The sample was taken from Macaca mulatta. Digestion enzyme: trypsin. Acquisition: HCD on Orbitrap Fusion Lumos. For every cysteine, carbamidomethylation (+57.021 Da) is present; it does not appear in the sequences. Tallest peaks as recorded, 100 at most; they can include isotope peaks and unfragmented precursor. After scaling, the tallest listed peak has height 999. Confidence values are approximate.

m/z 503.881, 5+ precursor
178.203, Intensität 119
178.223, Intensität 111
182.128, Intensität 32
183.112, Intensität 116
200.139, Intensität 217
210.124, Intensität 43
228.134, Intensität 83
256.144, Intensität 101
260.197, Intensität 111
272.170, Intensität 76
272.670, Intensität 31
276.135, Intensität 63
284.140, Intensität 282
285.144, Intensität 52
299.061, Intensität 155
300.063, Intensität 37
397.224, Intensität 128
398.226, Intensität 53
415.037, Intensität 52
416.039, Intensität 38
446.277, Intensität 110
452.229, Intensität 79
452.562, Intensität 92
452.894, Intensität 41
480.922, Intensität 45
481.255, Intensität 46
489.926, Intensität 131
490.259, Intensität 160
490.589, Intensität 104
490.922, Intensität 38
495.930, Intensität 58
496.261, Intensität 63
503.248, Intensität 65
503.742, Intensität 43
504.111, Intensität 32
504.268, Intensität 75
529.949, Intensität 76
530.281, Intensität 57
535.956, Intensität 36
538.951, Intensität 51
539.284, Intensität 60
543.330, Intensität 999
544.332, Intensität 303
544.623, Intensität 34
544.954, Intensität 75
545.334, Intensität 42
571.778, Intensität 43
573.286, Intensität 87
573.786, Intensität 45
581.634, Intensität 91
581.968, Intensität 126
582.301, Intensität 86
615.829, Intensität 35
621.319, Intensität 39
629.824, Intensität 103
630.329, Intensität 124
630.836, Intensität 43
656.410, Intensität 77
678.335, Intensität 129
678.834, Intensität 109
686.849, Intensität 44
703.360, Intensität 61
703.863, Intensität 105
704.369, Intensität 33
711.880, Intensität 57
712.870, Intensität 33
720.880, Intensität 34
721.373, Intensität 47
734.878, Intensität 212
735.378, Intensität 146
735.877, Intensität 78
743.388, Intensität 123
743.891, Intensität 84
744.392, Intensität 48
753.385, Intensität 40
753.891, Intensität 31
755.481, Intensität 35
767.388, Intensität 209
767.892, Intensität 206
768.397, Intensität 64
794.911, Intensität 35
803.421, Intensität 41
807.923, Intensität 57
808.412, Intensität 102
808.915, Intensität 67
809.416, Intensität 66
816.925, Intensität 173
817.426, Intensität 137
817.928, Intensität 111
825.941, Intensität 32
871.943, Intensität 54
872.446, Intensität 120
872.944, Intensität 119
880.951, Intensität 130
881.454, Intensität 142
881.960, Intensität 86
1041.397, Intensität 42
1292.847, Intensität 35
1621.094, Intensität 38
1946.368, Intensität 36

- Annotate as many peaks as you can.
  y2 260.197, y3 446.277, y4 543.330, y4^2 272.170, y5 656.410, y6 755.481, b2 228.134, b11^2 629.824, b12^2 686.849, b13^2 743.388, b13^3 495.930, b14^2 816.925, b14^3 544.954, b15^2 880.951, b2-H2O 210.124, b10-NH3^2 571.778, b11-NH3^2 621.319, b12-NH3^2 678.335, b13-NH3^2 734.878, b14-H2O^2 807.923, b14-NH3^2 808.412, b15-H2O^2 871.943, b15-NH3^2 872.446, a2 200.139, int(PW-CO) 256.144, int(FQ) 276.135, int(PW) 284.140, int(LPW) 397.224, y4^2 isotope 272.670, int(PW) isotope 285.144, int(LPW) isotope 398.226, b13^3 isotope 496.261, y4 isotope 544.332, y4 2nd isotope 545.334, b11^2 isotope 630.329, b11^2 2nd isotope 630.836, b12-NH3^2 isotope 678.834, b13-NH3^2 isotope 735.378, b13-NH3^2 2nd isotope 735.877, b13^2 isotope 743.891, b13^2 2nd isotope 744.392, b14-NH3^2 isotope 808.915, b14-NH3^2 2nd isotope 809.416, b14^2 isotope 817.426, b14^2 2nd isotope 817.928, b15-NH3^2 isotope 872.944, b15^2 isotope 881.454, b15^2 2nd isotope 881.960

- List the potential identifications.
  * QVPAHARDFHVNLFQVLPWLK: 99%